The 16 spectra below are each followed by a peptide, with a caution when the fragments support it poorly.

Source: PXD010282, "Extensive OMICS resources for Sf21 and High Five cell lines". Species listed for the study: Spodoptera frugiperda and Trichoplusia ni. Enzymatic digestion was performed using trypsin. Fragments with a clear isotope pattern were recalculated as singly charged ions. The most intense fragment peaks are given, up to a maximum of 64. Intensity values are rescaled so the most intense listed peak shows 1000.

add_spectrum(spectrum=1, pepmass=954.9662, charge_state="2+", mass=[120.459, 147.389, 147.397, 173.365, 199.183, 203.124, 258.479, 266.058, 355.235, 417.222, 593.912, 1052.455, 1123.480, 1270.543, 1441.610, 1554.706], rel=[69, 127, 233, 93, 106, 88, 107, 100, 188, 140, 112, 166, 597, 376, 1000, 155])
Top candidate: LLQIGNFAVSC(+57.02)SSDQNR, 0.90
Chemical formula: C79H129N25O28S
Monoisotopic mass: 1907.9160 Da
Intensity explained: 75%
Cleavages seen: 6 of 16
Observed mass: 1907.918 Da
Fragment ions:
  1441.610 y13
  1123.480 y10
  1270.543 y11
  355.235 b3
  1052.455 y9
  1554.706 y14
  417.222 y3
  199.183 a2

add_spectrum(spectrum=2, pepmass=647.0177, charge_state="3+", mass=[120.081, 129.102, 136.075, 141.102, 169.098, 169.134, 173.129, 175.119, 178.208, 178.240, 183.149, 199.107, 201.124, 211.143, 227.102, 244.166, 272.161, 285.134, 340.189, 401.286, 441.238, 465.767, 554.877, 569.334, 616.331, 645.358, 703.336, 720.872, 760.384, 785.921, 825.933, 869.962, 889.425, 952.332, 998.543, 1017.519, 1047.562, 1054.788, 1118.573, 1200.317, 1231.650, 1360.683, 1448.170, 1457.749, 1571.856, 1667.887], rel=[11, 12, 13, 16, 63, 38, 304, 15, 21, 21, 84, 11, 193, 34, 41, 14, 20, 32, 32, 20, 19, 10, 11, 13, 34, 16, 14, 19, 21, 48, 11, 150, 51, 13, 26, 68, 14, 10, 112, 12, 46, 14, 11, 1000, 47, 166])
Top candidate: TVAPLPELTKEDEDLLR, 0.99
Chemical formula: C85H143N21O30
Monoisotopic mass: 1938.0310 Da
Intensity explained: 88%
Cleavages seen: 13 of 16
Observed mass: 1938.031 Da
Fragment ions:
  1457.749 y12
  173.129 a2
  201.124 b2
  1667.887 y14
  869.962 y15^2+
  1118.573 y9
  183.149 int. PL-CO
  1017.519 y8
  169.098 int. AP
  889.425 y7
  785.921 y13^2+
  1231.650 y10
  227.102 int. PE
  211.143 int. PL
  616.331 y10^2+
  340.189 int. LPE
  760.384 y6
  272.161 b3
  401.286 y3
  720.872 y12-NH3^2+
  645.358 y5
  141.102 int. AP-CO
  175.119 y1
  1360.683 y11
  244.166 a3
  825.933 y14-NH3^2+
  199.107 int. PE-CO

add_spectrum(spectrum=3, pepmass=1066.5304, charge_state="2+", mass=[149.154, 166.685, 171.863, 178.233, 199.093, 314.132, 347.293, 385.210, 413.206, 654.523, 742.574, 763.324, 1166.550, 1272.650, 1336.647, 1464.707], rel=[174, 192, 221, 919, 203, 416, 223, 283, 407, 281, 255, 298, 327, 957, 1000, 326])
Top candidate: IAAPSEVQGLSDIM(+15.99)SEEIAR, 0.60
Observed mass: 2131.046 Da
Fragment ions:
  1336.647 y12
  1272.650 y12-CH4SO
  314.132 int. PSE
  413.206 int. PSEV
  1166.550 y10
  1464.707 y13

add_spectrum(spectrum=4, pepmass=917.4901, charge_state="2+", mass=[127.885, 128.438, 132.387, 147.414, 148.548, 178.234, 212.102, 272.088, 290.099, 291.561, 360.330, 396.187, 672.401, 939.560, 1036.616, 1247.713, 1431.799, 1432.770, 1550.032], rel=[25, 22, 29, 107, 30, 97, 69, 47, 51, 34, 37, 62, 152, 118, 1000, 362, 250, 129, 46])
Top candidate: SDSLPSPNPPAVPTLVSR, 0.90
Chemical formula: C80H132N22O27
Monoisotopic mass: 1832.9632 Da
Intensity explained: 79%
Cleavages seen: 6 of 17
Observed mass: 1832.966 Da
Fragment ions:
  1036.616 y10
  1247.713 y12
  1431.799 y14
  672.401 y6
  939.560 y9
  212.102 int. PN
  396.187 int. PSPN
  290.099 b3
  272.088 b3-H2O

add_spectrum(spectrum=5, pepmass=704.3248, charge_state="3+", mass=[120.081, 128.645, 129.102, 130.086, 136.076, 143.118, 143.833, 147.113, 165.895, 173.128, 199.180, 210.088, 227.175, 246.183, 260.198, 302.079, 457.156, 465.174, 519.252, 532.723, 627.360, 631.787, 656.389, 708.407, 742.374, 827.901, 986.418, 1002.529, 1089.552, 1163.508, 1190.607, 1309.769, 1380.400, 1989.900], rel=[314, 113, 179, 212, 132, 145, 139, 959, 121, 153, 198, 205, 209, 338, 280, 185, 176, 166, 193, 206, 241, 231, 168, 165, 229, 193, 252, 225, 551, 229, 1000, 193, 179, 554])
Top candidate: NGM(+15.99)SSDVDVTSFIDHTEIK, 0.90
Chemical formula: C88H139N23O35S
Monoisotopic mass: 2109.9525 Da
Intensity explained: 46%
Cleavages seen: 6 of 18
Observed mass: 2109.953 Da
Fragment ions:
  1190.607 y10
  147.113 y1
  1089.552 y9
  120.081 imm(F)
  260.198 y2
  742.374 y6
  1002.529 y8
  130.086 y1-NH3
  302.079 b3-NH3
  129.102 y1-H2O

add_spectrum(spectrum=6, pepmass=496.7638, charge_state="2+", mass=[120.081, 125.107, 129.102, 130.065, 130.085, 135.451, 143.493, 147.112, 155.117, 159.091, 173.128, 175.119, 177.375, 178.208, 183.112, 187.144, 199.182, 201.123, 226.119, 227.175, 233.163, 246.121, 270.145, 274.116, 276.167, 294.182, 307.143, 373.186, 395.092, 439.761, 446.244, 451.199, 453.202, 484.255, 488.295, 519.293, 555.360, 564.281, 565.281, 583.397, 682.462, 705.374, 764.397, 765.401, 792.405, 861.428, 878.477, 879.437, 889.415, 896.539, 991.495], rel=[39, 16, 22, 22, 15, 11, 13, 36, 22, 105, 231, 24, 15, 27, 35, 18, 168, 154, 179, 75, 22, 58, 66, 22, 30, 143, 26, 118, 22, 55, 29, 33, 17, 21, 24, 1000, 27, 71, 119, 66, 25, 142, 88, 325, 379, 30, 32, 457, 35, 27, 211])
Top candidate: LSSWPQFK, 0.99
Chemical formula: C48H69N11O12
Monoisotopic mass: 991.5127 Da
Intensity explained: 64%
Cleavages seen: 6 of 7
Observed mass: 991.513 Da
Fragment ions:
  519.293 y4
  879.437 y7
  792.405 y6
  173.128 a2
  226.119 int. PQ
  201.123 b2
  294.182 y2
  705.374 y5
  373.186 int. PQF
  159.091 imm(W)
  270.145 b3-H2O
  120.081 imm(F)
  147.112 y1
  183.112 b2-H2O
  861.428 y7-H2O
  129.102 y1-H2O
  130.085 y1-NH3

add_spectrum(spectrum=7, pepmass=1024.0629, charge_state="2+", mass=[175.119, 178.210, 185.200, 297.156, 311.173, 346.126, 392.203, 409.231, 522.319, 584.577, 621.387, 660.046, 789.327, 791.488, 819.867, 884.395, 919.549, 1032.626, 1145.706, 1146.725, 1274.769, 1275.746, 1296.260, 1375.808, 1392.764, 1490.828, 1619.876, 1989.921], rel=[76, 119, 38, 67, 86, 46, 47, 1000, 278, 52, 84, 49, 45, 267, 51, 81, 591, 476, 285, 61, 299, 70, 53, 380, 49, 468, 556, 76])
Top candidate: IGGTVEDTELIQGLVIPHR, 0.99
Chemical formula: C90H151N25O29
Monoisotopic mass: 2046.1110 Da
Intensity explained: 87%
Cleavages seen: 12 of 18
Observed mass: 2046.111 Da
Fragment ions:
  409.231 y3
  919.549 y8
  1619.876 y14
  1032.626 y9
  1490.828 y13
  1375.808 y12
  1274.769 y11
  1145.706 y10
  522.319 y4
  791.488 y7
  311.173 b4-H2O
  621.387 y5
  884.395 b9-H2O
  175.119 y1
  392.203 y3-NH3
  346.126 int. EDT

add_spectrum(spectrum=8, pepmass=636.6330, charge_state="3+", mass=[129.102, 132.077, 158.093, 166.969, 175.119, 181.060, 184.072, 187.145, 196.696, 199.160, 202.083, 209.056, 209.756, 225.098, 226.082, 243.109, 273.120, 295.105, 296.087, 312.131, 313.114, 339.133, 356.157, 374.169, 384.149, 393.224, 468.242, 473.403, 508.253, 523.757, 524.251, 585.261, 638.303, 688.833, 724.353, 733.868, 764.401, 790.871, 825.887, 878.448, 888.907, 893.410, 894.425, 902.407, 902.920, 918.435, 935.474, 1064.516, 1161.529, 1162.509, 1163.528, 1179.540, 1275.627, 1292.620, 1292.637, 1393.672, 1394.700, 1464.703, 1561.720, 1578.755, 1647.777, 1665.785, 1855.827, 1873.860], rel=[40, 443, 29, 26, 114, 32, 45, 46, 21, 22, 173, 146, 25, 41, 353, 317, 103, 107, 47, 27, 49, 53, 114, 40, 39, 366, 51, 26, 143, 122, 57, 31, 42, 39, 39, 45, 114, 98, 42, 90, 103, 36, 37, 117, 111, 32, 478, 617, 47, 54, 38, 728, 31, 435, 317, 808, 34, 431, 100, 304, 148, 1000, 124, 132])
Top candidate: NQSNATLDEGNKQDFAR, 0.99
Chemical formula: C77H122N26O31
Monoisotopic mass: 1906.8769 Da
Intensity explained: 76%
Cleavages seen: 13 of 16
Observed mass: 1906.877 Da
Fragment ions:
  1665.785 y15
  1393.672 y12
  1179.540 y10
  1064.516 y9
  935.474 y8
  1292.620 y11
  1464.703 y13
  393.224 y3
  226.082 b2-NH3
  243.109 b2
  1578.755 y14
  202.083 int. SN
  1647.777 y15-H2O
  508.253 y4
  523.757 y9-H2O^2+
  764.401 y6
  175.119 y1
  273.120 int. SNA
  888.907 y16-NH3^2+
  1561.720 y14-NH3
  878.448 y7
  524.251 y9-NH3^2+
  1162.509 y10-NH3
  468.242 y8^2+
  313.114 b3-NH3
  1161.529 y10-H2O
  184.072 int. SN-H2O
  638.303 y11-NH3^2+
  225.098 b2-H2O
  374.169 int. SNAT
  724.353 y13-NH3^2+
  688.833 y12-NH3^2+
  918.435 y8-NH3
  158.093 y1-NH3
  312.131 b3-H2O

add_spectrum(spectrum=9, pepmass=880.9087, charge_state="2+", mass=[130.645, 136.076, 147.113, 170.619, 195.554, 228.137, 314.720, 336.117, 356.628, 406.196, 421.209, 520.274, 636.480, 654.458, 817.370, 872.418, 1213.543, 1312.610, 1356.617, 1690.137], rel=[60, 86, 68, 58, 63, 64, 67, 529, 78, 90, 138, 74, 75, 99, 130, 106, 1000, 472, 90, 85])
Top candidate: YGDLVSTSNRFDGSDK, 0.90
Chemical formula: C74H113N21O29
Monoisotopic mass: 1759.8013 Da
Intensity explained: 65%
Cleavages seen: 5 of 15
Observed mass: 1759.803 Da
Fragment ions:
  1213.543 y11
  336.117 b3
  1312.610 y12
  406.196 y4
  136.076 imm(Y)
  147.113 y1

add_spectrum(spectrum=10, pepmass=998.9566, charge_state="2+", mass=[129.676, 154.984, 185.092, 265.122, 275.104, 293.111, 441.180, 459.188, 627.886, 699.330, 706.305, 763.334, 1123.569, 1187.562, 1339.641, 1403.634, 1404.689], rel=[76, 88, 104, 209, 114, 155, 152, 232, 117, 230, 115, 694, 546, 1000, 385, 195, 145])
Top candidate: EYTTVSEPDVLGPEGM(+15.99)EK, 0.90
Chemical formula: C85H133N19O34S
Monoisotopic mass: 1995.8983 Da
Intensity explained: 68%
Cleavages seen: 5 of 17
Observed mass: 1995.899 Da
Fragment ions:
  1187.562 y11
  763.334 y7
  1339.641 y13-CH4SO
  699.330 y7-CH4SO
  265.122 a2
  1403.634 y13
  293.111 b2
  706.305 y6
  275.104 b2-H2O

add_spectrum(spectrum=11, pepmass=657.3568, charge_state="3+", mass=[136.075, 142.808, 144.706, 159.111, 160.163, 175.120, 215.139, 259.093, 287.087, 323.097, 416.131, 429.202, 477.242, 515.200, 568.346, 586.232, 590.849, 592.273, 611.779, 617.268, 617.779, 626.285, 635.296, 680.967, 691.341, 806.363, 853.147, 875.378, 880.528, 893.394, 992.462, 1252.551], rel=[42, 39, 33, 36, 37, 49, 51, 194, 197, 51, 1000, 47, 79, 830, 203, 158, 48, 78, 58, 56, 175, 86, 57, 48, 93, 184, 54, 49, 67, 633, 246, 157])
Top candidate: IVQNLPTIVVSDVDTNSR, 0.90
Chemical formula: C84H144N24O30
Monoisotopic mass: 1969.0480 Da
Intensity explained: 31%
Cleavages seen: 8 of 17
Observed mass: 1969.049 Da
Fragment ions:
  893.394 y8
  992.462 y9
  568.346 b5
  806.363 y7
  691.341 y6
  477.242 y4
  592.273 y5
  175.120 y1
  875.378 y8-H2O

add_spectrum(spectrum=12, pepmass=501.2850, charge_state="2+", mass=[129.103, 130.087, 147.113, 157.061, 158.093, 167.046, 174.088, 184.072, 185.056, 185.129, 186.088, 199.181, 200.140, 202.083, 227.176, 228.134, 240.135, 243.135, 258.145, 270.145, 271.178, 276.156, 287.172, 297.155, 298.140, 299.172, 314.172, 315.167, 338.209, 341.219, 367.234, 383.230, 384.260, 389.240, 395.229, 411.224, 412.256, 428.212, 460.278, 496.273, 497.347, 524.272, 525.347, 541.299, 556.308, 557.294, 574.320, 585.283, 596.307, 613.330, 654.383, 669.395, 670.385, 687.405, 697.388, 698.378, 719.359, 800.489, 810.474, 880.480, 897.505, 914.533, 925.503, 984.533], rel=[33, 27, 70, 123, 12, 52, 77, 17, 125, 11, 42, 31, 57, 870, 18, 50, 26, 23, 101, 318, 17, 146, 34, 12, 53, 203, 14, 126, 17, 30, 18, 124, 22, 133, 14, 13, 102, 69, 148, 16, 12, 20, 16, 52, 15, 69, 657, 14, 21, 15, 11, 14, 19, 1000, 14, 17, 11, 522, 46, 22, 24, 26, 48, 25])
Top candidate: SNILNALEK, 0.99
Chemical formula: C43H76N12O15
Monoisotopic mass: 1000.5553 Da
Intensity explained: 82%
Cleavages seen: 8 of 8
Observed mass: 1000.555 Da
Fragment ions:
  687.405 y6
  202.083 b2
  574.320 y5
  800.489 y7
  299.172 int. LNA
  460.278 y4
  276.156 y2
  389.240 y3
  315.167 b3
  185.056 b2-NH3
  412.256 int. ILNA
  258.145 y2-H2O
  174.088 a2
  147.113 y1
  428.212 int. NALE
  557.294 y5-NH3
  200.140 int. NI-CO
  298.140 b3-NH3
  228.134 int. NI
  186.088 int. NA
  287.172 a3
  129.103 y1-H2O
  199.181 int. IL-CO
  341.219 int. NIL
  130.087 y1-NH3
  914.533 y8
  897.505 y8-NH3
  243.135 int. LE
  596.307 b6-NH3
  227.176 int. IL
  184.072 b2-H2O
  556.308 y5-H2O
  613.330 b6
  669.395 y6-H2O
  314.172 int. ALE
  411.224 b4-NH3
  158.093 int. NA-CO
  297.155 b3-H2O
  185.129 int. AL

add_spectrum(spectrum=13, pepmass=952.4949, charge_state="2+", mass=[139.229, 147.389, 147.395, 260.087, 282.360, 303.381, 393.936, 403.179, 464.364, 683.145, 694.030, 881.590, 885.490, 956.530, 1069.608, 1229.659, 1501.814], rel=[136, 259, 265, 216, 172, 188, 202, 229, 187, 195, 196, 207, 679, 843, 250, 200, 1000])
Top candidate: DSVTPTYALAALNINNAR, 0.60
Observed mass: 1902.975 Da
Fragment ions:
  1501.814 y14
  956.530 y9
  885.490 y8
  1069.608 y10
  403.179 b4

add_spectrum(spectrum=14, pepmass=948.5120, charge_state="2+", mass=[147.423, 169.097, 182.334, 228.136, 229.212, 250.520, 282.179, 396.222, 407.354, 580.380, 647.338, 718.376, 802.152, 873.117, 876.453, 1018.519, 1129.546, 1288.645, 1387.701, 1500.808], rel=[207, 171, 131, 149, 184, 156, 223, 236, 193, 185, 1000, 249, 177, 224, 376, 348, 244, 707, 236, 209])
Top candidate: INPALVAAQAAGTAPTSSQK, 0.90
Chemical formula: C81H138N24O28
Monoisotopic mass: 1895.0112 Da
Intensity explained: 70%
Cleavages seen: 8 of 19
Observed mass: 1895.009 Da
Fragment ions:
  647.338 y6
  1288.645 y14
  876.453 y9
  1018.519 y11
  718.376 y7
  1129.546 y12-NH3
  396.222 b4
  1387.701 y15
  1500.808 y16
  169.097 int. PA
  228.136 b2

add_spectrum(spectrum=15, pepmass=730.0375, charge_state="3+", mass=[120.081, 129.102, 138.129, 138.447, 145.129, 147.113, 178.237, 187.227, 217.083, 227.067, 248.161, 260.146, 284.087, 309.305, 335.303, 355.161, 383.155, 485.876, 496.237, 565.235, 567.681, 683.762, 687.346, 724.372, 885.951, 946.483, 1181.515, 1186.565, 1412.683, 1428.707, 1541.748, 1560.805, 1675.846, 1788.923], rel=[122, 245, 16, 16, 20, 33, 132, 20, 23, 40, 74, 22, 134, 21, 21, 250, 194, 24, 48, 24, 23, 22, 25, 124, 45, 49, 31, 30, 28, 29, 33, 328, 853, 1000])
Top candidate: ENGVLDIEETVRDVELETK, 0.90
Chemical formula: C92H154N24O37
Monoisotopic mass: 2187.0907 Da
Intensity explained: 76%
Cleavages seen: 6 of 18
Observed mass: 2187.091 Da
Fragment ions:
  1788.923 y15
  1675.846 y14
  1560.805 y13
  129.102 y1-H2O
  383.155 b4-NH3
  284.087 b3-NH3
  724.372 y12^2+
  248.161 y2
  496.237 b5-NH3
  885.951 y15-H2O^2+
  227.067 b2-NH3
  147.113 y1

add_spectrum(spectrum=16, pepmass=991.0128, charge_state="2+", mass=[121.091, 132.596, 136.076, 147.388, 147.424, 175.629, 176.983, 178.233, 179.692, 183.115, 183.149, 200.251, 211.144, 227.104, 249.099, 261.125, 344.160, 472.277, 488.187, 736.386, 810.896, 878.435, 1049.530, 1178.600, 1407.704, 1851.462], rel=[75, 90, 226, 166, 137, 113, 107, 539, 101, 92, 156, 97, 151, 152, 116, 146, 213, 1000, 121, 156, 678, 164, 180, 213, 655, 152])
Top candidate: LPYTVTQEEALTYPEVK, 0.90
Chemical formula: C91H141N19O30
Monoisotopic mass: 1980.0092 Da
Intensity explained: 48%
Cleavages seen: 5 of 16
Observed mass: 1980.011 Da
Fragment ions:
  472.277 y4
  1407.704 y12
  136.076 imm(Y)
  1178.600 y10
  736.386 y6
  183.149 a2
  227.104 int. PE
  211.144 b2
  261.125 int. PY